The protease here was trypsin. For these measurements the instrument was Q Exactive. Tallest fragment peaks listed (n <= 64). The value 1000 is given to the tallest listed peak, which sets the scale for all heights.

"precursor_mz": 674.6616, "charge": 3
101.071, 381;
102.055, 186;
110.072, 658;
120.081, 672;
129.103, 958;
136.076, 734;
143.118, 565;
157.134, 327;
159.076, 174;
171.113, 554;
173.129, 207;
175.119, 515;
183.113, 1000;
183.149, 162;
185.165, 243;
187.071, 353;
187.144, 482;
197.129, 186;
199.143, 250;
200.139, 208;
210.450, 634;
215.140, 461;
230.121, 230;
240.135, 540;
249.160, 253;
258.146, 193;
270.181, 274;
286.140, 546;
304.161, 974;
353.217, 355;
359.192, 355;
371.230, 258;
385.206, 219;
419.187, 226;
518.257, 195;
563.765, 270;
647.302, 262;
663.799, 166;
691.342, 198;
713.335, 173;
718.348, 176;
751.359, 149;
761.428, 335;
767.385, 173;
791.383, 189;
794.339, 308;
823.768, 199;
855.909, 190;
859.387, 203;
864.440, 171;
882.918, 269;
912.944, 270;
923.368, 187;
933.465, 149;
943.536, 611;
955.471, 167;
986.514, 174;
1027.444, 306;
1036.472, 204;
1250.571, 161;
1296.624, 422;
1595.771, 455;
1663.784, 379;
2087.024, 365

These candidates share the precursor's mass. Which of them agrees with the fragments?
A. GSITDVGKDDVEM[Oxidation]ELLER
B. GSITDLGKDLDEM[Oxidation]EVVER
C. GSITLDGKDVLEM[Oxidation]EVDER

Option C, GSITLDGKDVLEM[Oxidation]EVDER.

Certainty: confident
Labelled peaks: immonium E = 102.06; y1 = 175.12; b3-H2O = 240.14; b3 = 258.15; internal LDG = 286.14; y2 = 304.16; b4 = 359.19; y3 = 419.19; y4 = 518.26; y5 = 647.30; y12++ = 718.35; y6 = 794.34; y15++ = 882.92; y7 = 923.37; b10 = 986.51; y8 = 1036.47; y10 = 1250.57; y14 = 1663.78